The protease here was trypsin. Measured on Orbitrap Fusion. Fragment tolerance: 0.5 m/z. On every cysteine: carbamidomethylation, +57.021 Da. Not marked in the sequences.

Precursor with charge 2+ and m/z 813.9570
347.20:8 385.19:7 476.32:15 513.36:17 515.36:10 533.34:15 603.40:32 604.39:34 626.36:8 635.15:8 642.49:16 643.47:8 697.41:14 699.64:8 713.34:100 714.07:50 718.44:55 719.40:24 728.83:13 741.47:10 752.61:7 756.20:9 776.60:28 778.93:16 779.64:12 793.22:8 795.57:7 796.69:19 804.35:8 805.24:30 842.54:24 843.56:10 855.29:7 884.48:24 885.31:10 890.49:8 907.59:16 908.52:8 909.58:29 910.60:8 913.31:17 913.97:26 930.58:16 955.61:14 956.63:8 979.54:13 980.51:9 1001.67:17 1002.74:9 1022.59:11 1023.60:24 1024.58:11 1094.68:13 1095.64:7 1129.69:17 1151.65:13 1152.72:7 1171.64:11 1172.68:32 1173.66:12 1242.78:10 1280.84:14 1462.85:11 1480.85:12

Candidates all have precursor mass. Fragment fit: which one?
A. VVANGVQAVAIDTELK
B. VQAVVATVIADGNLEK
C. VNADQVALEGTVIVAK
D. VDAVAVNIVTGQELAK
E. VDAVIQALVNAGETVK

The answer is E. Tally of matched b and y ions: 4 for A, 1 for B, 1 for C, 4 for D and 18 for E.

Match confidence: 99%
Peak identities: 347.20 [y_3+], 385.19 [b_4+], 476.32 [y_4+], 515.36 [y_5-H2O+], 533.34 [y_5+], 604.39 [y_6+], 626.36 [b_6+], 697.41 [b_7+], 718.44 [y_7+], 719.40 [y_7+ iso1], 805.24 [prec-H2O++], 909.58 [b_9+], 910.60 [b_9+ iso1], 930.58 [y_9+], 1001.67 [y_10+], 1002.74 [y_10+ iso1], 1023.60 [b_10+], 1024.58 [b_10+ iso1], 1094.68 [b_11+], 1095.64 [b_11+ iso1], 1129.69 [y_11+], 1151.65 [b_12+], 1152.72 [b_12+ iso1], 1242.78 [y_12+], 1280.84 [b_13+], 1462.85 [b_15-H2O+], 1480.85 [b_15+]